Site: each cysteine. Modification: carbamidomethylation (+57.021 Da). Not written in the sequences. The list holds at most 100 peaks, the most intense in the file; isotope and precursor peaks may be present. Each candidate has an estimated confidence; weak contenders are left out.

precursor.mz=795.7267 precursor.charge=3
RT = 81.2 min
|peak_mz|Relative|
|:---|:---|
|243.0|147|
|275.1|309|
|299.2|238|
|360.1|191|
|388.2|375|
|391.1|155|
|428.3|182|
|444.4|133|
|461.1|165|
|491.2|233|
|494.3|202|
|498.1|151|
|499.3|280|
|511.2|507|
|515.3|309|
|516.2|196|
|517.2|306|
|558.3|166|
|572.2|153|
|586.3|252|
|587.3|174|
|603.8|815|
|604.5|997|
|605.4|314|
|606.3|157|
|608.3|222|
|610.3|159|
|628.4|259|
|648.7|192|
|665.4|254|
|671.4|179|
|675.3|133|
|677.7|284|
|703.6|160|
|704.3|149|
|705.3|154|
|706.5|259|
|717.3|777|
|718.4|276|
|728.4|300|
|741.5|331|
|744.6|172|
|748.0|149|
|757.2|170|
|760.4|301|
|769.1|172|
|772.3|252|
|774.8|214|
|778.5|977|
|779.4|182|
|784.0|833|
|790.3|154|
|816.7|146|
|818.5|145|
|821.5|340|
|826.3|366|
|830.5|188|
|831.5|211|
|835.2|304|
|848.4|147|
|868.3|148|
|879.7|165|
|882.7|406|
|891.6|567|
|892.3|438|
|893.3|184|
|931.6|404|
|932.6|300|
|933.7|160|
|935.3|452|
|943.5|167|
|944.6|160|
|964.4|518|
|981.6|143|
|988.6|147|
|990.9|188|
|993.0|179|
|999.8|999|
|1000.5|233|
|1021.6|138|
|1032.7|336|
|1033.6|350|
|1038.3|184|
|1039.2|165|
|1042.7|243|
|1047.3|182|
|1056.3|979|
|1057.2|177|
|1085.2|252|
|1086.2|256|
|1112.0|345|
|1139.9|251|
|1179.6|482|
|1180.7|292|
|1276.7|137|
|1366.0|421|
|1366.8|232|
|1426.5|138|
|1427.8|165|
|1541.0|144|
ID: GGKPFDTSTEWFTTLLSEIGQA
Confidence in the match: 0.99
Mods: none; Mass error: +2.0 ppm; Bonds covered: 13 of 21; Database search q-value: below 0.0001; Protein's organism: Cutibacterium granulosum; Neutral mass: 2384.158 Da
Labelled peaks: [(243.0, "b3"), (275.1, "y3"), (388.2, "y4"), (499.3, "y5-H2O"), (511.2, "b10^2"), (517.2, "y5"), (586.3, "y6-H2O"), (603.8, "b11^2"), (604.5, "y6"), (605.4, "y6 iso1"), (677.7, "b12^2"), (703.6, "b7"), (717.3, "y7"), (718.4, "y7 iso1"), (772.3, "b8-H2O"), (778.5, "b14^2"), (790.3, "b8"), (830.5, "y8"), (835.2, "b15^2"), (891.6, "b9 or b16^2"), (931.6, "y9"), (932.6, "y9 iso1"), (935.3, "b17^2"), (999.8, "b18^2"), (1032.7, "y10"), (1056.3, "b19^2"), (1179.6, "y11"), (1180.7, "y11 iso1"), (1366.0, "y12"), (1366.8, "y12 iso1")]

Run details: This one is from Cutibacterium granulosum DSM 20700. The enzyme used for digestion was trypsin. Mass spectrometer: Orbitrap Fusion Lumos. Fragmentation method: CID. MS2 resolution: low (0.5 m/z tolerance).